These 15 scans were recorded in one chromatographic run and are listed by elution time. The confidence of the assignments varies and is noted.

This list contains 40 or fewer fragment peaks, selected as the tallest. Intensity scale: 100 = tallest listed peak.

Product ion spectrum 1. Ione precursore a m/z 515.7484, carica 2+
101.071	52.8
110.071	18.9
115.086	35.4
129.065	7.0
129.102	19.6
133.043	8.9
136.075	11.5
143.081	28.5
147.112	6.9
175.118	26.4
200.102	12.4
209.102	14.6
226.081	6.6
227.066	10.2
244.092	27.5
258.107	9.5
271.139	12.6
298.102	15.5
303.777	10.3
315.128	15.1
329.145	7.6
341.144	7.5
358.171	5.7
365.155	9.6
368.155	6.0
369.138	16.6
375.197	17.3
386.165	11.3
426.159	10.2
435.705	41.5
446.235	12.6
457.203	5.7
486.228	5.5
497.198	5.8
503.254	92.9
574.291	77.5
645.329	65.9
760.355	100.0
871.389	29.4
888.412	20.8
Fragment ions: 175.12 [y1]; 375.20 [y3]; 446.24 [y4]; 503.25 [y5]; 574.29 [y6]; 645.33 [y7]; 760.36 [y8]; 888.41 [y9]; 143.08 [b2]; 271.14 [b3]; 386.17 [b4]; 457.20 [b5]; 358.17 [y3-NH3]; 486.23 [y5-NH3]; 871.39 [y9-NH3]; 435.71 [y9-H2O++]; 368.16 [b4-H2O]; 369.14 [b4-NH3]; 115.09 [a2]; 129.07 [int(AG)]; 200.10 [int(AQ)]; 244.09 [int(QD)]; 258.11 [int(DAA)]; 315.13 [int(AQD)]; 329.15 [int(GAAE)]; 101.07 [imm Q]
ID: AAQDAAGAAER, confident, 99%
Bonds covered: 8 of 10; Neutral mass: 1029.482 Da; Termini: one end was not made by the enzyme

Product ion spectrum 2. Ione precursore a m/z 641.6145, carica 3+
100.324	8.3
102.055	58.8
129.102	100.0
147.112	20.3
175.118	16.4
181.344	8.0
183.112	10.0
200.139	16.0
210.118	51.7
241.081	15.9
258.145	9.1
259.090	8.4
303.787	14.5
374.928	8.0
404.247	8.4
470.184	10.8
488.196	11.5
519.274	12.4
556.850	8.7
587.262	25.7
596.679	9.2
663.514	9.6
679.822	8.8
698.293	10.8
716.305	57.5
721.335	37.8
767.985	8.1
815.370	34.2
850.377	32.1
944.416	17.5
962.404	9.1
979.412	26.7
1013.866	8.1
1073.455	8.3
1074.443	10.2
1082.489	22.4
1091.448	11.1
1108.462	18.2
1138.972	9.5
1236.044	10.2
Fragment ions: nothing assigned
ID: not identified
Neutral mass: 1921.822 Da

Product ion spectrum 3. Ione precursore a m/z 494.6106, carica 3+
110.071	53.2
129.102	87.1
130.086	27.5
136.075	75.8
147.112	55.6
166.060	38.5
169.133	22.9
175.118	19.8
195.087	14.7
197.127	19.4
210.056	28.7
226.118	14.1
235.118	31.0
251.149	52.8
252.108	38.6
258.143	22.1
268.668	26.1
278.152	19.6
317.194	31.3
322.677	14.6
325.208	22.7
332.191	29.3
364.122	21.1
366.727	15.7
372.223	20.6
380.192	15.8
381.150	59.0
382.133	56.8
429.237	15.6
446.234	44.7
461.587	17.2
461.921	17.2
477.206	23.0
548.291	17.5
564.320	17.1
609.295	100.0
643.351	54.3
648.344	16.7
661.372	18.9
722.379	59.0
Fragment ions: 147.11 [y1]; 332.19 [y3]; 446.23 [y4]; 609.30 [y5]; 722.38 [y6]; 643.35 [y11++]; 429.24 [y11+++]; 461.59 [y12+++]; 197.13 [b2]; 129.10 [y1-H2O]; 130.09 [y1-NH3]; 258.14 [y2-NH3]; 169.13 [a2]; 195.09 [int(HG)]; 235.12 [int(PH)]; 548.29 [int(PHGK(+57.02)A)]; 661.37 [int(PHGK(+57.02)AL)]; 110.07 [imm H]; 136.08 [imm Y]; 461.92 [y12+++ iso1]
ID: VPHGK(+57.02)ALLYNGQK, possible, 45%; alternatively VPH(+57.02)GKALLYNGQK, unlikely, 25%
Neutral mass: 1480.810 Da

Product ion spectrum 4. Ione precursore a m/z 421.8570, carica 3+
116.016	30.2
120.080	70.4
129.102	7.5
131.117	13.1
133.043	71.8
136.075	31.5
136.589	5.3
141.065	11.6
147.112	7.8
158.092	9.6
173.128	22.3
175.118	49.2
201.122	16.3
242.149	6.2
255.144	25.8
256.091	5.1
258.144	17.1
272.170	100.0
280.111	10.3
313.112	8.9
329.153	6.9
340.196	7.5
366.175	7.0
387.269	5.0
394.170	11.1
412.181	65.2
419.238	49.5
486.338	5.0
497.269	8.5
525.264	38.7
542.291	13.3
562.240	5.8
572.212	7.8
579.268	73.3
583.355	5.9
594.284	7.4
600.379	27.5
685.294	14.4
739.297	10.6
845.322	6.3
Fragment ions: 175.12 [y1]; 685.29 [y5]; 845.32 [y6]; 419.24 [b4]; 579.27 [b5]; 158.09 [y1-NH3]; 133.04 [imm C(cam)]; 136.08 [imm Y]
ID: PHLAC(+57.02)M(+15.99)AYER, possible, 40%
Neutral mass: 1262.549 Da

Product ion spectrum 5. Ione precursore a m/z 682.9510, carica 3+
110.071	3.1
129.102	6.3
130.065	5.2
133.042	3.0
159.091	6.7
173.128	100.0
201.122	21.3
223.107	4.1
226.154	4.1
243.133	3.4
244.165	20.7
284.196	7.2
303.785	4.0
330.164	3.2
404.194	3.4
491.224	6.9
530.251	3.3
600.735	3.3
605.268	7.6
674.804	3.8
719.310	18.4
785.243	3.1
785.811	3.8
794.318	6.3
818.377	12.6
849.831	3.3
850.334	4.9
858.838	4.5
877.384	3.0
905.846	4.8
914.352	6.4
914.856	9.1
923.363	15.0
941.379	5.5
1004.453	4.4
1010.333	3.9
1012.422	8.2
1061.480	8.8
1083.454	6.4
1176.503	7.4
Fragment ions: 244.17 [y2]; 404.19 [y3]; 491.22 [y4]; 605.27 [y5]; 719.31 [y6]; 818.38 [y7]; 1004.45 [y8]; 1061.48 [y9]; 1176.50 [y10]; 794.32 [y13++]; 858.84 [y14++]; 923.36 [y15++]; 201.12 [b2]; 330.16 [b3]; 129.10 [y1-H2O]; 226.15 [y2-H2O]; 785.81 [y13-NH3++]; 849.83 [y14-H2O++]; 850.33 [y14-NH3++]; 914.35 [y15-H2O++]; 914.86 [y15-NH3++]; 173.13 [a2]; 243.13 [int(LE)]; 110.07 [imm H]; 133.04 [imm C(cam)]; 159.09 [imm W]
ID: SLEEC(+57.02)NHDGWVNNSC(+57.02)PK with an M+1 precursor, confident, 99%
Bonds covered: 12 of 16; Neutral mass: 2045.831 Da (M+1 peak)

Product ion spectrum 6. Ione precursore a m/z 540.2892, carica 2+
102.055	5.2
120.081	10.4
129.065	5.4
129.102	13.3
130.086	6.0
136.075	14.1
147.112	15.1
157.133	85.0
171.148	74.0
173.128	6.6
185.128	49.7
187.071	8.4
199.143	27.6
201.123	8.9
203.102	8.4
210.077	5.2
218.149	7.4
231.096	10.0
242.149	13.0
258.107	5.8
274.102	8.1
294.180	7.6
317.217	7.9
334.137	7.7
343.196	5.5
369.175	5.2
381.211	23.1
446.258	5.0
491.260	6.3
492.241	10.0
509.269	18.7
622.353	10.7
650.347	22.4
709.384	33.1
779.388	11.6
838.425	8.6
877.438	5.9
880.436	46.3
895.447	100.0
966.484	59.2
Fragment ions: 147.11 [y1]; 294.18 [y2]; 381.21 [y3]; 509.27 [y4]; 622.35 [y5]; 709.38 [y6]; 838.43 [y7]; 895.45 [y8]; 966.48 [y9]; 185.13 [b2]; 242.15 [b3]; 129.10 [y1-H2O]; 130.09 [y1-NH3]; 491.26 [y4-H2O]; 492.24 [y4-NH3]; 877.44 [y8-H2O]; 157.13 [a2]; 129.07 [int(AG)]; 173.13 [int(SI-CO)]; 187.07 [int(GE)]; 201.12 [int(SI)]; 258.11 [int(AGE)]; 274.10 [int(GES)]; 102.06 [imm E]; 120.08 [imm F]
ID: LAGESIQSFK, confident, 99%
Bonds covered: 9 of 9; Neutral mass: 1078.564 Da; Termini: one end was not made by the enzyme

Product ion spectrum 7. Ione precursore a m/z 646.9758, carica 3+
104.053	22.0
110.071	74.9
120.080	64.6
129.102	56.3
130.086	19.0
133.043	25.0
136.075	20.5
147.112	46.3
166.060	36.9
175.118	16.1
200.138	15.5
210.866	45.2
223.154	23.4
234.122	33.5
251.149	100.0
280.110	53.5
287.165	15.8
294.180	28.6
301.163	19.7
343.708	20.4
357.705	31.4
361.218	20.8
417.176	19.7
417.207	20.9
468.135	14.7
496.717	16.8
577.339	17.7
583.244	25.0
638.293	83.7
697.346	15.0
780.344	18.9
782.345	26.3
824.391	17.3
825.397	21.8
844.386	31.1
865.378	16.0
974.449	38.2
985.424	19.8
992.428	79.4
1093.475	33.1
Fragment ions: 147.11 [y1]; 294.18 [y2]; 780.34 [y6]; 992.43 [y8]; 496.72 [y8++]; 1093.48 [y9]; 844.39 [y15++]; 251.15 [b2]; 577.34 [b6]; 357.71 [b7++]; 129.10 [y1-H2O]; 130.09 [y1-NH3]; 223.15 [a2]; 104.05 [imm M]; 110.07 [imm H]; 120.08 [imm F]
ID: LHGLVGHMTPDNEDQFK with an M+1 precursor, confident, 99%
Bonds covered: 8 of 16; Neutral mass: 1937.906 Da (M+1 peak)

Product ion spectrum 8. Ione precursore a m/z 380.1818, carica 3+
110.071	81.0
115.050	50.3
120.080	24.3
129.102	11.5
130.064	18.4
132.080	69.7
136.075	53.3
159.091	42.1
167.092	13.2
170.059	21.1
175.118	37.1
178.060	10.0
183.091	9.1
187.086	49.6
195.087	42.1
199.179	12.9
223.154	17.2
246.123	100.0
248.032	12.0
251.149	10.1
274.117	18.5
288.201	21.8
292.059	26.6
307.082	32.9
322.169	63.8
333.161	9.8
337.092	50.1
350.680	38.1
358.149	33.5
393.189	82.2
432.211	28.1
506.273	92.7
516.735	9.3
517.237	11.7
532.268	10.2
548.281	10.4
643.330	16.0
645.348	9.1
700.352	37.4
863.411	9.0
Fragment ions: 175.12 [y1]; 393.19 [y3]; 506.27 [y4]; 643.33 [y5]; 322.17 [y5++]; 700.35 [y6]; 350.68 [y6++]; 863.41 [y7]; 432.21 [y7++]; 274.12 [b2]; 516.74 [y8-NH3++]; 246.12 [a2]; 167.09 [int(GH-CO)]; 195.09 [int(GH)]; 223.15 [int(HI-CO)]; 251.15 [int(HI)]; 358.15 [int(YGH)]; 110.07 [imm H]; 136.08 [imm Y]; 159.09 [imm W]; 517.24 [y8-NH3++ iso1]
ID: SWYGHISMR with an M+2 precursor, confident, 99%
Bonds covered: 6 of 8; Neutral mass: 1137.524 Da (M+2 peak)

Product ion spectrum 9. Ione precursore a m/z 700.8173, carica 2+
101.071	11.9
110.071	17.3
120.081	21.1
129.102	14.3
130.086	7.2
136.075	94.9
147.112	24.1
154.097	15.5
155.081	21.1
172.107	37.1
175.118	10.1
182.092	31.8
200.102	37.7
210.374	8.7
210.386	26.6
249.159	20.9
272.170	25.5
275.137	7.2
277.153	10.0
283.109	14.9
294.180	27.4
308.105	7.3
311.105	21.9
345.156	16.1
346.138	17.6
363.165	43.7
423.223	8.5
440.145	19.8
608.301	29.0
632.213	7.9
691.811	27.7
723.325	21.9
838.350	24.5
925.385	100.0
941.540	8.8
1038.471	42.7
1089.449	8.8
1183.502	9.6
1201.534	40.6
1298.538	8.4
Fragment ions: nothing assigned
ID: none found
Neutral mass: 1399.620 Da

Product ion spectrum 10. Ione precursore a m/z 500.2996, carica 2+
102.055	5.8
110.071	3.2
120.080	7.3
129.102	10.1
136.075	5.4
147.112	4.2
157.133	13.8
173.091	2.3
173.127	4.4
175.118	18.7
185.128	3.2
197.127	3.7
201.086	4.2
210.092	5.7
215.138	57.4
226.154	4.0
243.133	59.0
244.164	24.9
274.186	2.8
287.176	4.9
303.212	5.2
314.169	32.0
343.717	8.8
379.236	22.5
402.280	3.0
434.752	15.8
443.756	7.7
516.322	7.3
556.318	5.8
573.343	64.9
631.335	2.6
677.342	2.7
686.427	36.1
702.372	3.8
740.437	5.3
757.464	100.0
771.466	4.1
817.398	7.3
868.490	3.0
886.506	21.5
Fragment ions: 175.12 [y1]; 303.21 [y2]; 402.28 [y3]; 516.32 [y4]; 573.34 [y5]; 287.18 [y5++]; 686.43 [y6]; 343.72 [y6++]; 757.46 [y7]; 379.24 [y7++]; 886.51 [y8]; 443.76 [y8++]; 243.13 [b2]; 314.17 [b3]; 556.32 [y5-NH3]; 740.44 [y7-NH3]; 868.49 [y8-H2O]; 434.75 [y8-H2O++]; 215.14 [a2]; 157.13 [int(AL-CO)]; 173.09 [int(EA-CO)]; 185.13 [int(AL)]; 201.09 [int(EA)]; 102.06 [imm E]
ID: LEALGNVKR, confident, 99%
Bonds covered: 8 of 8; Neutral mass: 998.585 Da; Termini: one end was not made by the enzyme

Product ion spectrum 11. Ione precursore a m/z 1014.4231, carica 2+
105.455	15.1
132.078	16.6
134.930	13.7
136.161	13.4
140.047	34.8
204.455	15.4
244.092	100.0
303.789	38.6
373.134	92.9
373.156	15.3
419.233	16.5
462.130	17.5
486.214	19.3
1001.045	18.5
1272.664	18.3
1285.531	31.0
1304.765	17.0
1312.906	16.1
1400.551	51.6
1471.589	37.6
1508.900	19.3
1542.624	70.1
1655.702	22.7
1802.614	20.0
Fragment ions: 1285.53 [y11]; 1400.55 [y12]; 1471.59 [y13]; 1542.62 [y14]; 1655.70 [y15]; 244.09 [b2]; 373.13 [b3]; 486.21 [b4]
ID: NEEIAAN(+0.98)NSMEAYDEAQK, probable, 85%
Bonds covered: 6 of 17; Neutral mass: 2026.832 Da

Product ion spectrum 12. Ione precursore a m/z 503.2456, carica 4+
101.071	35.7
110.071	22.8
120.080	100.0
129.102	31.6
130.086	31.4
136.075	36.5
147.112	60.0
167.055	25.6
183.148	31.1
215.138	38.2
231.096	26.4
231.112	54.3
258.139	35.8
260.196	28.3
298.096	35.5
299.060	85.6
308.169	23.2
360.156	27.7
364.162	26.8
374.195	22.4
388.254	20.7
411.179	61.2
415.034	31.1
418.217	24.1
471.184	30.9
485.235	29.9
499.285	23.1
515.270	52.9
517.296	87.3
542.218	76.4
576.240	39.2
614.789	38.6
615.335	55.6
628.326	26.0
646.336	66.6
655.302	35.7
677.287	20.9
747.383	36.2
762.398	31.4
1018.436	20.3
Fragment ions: 418.22 [y3]; 515.27 [y4]; 258.14 [y4++]; 655.30 [b5-H2O]; 110.07 [imm H]; 136.08 [imm Y]
ID: EHYRSSYEILTNPGWR with an M+2 precursor, possible, 40%
Neutral mass: 2008.953 Da (M+2 peak)

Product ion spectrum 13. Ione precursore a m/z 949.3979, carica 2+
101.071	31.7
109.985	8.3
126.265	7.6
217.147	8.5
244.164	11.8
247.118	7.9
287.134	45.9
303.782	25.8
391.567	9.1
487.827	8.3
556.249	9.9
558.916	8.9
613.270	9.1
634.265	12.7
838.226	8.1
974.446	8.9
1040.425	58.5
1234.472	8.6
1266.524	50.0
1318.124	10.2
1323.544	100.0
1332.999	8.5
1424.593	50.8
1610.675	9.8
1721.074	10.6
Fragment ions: 1040.43 [y8]; 1266.52 [y10]; 1323.54 [y11]; 1424.59 [y12]; 1610.68 [y13]; 287.13 [b3]; 556.25 [b5-H2O]; 613.27 [b6-H2O]; 101.07 [imm Q]
ID: TGQWTGPEPTC(+57.02)FEC(+57.02)AR with an M+1 precursor, probable, 90%
Bonds covered: 5 of 15; Neutral mass: 1896.781 Da (M+1 peak)

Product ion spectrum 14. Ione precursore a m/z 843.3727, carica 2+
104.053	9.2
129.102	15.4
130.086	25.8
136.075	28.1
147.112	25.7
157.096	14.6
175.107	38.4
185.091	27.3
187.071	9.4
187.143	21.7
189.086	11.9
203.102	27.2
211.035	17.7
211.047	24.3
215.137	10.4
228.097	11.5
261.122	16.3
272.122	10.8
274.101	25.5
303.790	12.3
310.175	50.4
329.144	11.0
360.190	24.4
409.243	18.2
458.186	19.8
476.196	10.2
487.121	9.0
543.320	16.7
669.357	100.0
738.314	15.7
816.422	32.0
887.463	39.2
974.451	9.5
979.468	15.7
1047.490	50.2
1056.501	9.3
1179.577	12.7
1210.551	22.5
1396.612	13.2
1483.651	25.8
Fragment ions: 147.11 [y1]; 310.18 [y2]; 409.24 [y3]; 669.36 [y5]; 816.42 [y6]; 887.46 [y7]; 1047.49 [y8]; 1210.55 [y9]; 1396.61 [y11]; 1483.65 [y12]; 203.10 [b2]; 476.20 [b5]; 129.10 [y1-H2O]; 130.09 [y1-NH3]; 185.09 [b2-H2O]; 272.12 [b3-H2O]; 329.14 [b4-H2O]; 458.19 [b5-H2O]; 175.11 [a2]; 187.07 [int(GE)]; 189.09 [int(TS)]; 261.12 [int(FP(+15.99))]; 274.10 [int(SGE)]; 360.19 [int(P(+15.99)FV)]; 136.08 [imm Y]
ID: TTSGEYC(+57.02)AFP(+15.99)FVYK, likely, 75%
Neutral mass: 1684.731 Da

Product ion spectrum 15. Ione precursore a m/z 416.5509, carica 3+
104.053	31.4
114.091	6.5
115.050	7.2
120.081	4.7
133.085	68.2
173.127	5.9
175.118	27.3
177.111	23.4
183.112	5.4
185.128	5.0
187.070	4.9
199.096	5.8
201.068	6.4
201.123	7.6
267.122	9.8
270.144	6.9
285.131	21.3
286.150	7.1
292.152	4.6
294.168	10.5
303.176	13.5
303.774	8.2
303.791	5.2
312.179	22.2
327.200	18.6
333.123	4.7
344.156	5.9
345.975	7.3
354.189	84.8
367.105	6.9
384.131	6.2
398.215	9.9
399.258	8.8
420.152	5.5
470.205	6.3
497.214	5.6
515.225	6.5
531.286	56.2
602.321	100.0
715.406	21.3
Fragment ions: 175.12 [y1]; 303.18 [y2]; 531.29 [y4]; 602.32 [y5]; 715.41 [y6]; 115.05 [b2]; 333.12 [b4]; 420.15 [b5]; 286.15 [y2-NH3]; 515.23 [b6-H2O]; 173.13 [int(SI-CO)]; 183.11 [int(SI-H2O)]; 185.13 [int(IA)]; 187.07 [int(AN(+0.98))]; 201.12 [int(SI)]; 104.05 [imm M]
ID: GGMSSIIAN(+0.98)LQR, probable, 95%
Bonds covered: 8 of 11; Neutral mass: 1246.631 Da

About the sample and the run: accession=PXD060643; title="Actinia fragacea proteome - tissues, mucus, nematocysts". Material from Actinia fragacea was analysed. The sample was digested using trypsin. Instrument used: Q Exactive HF. Fragmentation used: HCD.